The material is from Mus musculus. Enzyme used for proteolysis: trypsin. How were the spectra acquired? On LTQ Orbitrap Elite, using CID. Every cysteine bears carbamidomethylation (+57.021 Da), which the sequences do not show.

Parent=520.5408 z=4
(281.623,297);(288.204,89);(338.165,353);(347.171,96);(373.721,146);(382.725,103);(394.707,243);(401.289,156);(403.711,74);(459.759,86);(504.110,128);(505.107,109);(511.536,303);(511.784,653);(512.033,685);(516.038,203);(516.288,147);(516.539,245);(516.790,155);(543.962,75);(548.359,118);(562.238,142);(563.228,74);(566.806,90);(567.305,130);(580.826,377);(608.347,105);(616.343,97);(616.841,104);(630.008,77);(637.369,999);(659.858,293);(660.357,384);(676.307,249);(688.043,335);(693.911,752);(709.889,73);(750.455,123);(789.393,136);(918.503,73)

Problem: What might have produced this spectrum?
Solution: QQAHDLLINKPDGTFLLR [confident]

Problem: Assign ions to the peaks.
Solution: 281.62 b5-18(2+) | 288.20 y2 | 338.17 b6-18(2+) | 347.17 b6(2+) | 394.71 b7-18(2+) | 401.29 y3 | 403.71 b7(2+) | 459.76 y8(2+) | 516.04 parent-18(4+) | 516.29 parent-17(4+) | 516.54 parent-17(4+) iso1 | 516.79 parent-17(4+) iso2 | 548.36 y4 | 562.24 b5-18 | 563.23 b5-17 | 580.83 y10(2+) | 608.35 y16(3+) | 637.37 y11(2+) | 676.31 b6-17 | 693.91 y12(2+) | 750.46 y13(2+) | 789.39 b7-17 | 918.50 y8